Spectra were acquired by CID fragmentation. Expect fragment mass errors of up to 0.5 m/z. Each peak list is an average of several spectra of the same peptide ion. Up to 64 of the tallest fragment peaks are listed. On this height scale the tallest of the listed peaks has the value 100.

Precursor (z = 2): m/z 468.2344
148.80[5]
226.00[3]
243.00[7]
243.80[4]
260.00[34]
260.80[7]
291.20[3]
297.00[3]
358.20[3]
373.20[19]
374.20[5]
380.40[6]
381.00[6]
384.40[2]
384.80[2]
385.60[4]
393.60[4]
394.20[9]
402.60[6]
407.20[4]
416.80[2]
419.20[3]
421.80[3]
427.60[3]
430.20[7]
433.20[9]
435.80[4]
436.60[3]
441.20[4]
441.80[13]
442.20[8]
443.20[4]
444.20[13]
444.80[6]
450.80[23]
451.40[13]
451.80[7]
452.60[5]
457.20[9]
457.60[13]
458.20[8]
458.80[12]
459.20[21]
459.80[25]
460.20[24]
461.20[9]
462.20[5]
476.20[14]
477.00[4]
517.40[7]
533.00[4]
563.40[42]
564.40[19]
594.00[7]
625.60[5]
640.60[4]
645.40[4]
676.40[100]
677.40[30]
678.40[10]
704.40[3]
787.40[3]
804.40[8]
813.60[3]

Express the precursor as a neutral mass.
Multiplying (m/z − 1.00728) by 2 gives a neutral mass of 934.454 Da.

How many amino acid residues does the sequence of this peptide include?
Number of residues: 9.

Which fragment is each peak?
243.00 → b2-NH3
260.00 → b2
291.20 → y3
373.20 → b3
374.20 → b3 iso1
419.20 → y4
442.20 → b4-H2O
460.20 → b4
461.20 → b4 iso1
476.20 → y5
563.40 → y6
564.40 → y6 iso1
645.40 → b6
676.40 → y7
677.40 → y7 iso1
787.40 → y8-NH3
804.40 → y8

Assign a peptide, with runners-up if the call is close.
1. MQLSGQGSK [0.99]

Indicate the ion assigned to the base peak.
Identity of m/z 676.40: y7 - the last 7 residues (LSGQGSK), charge 1+.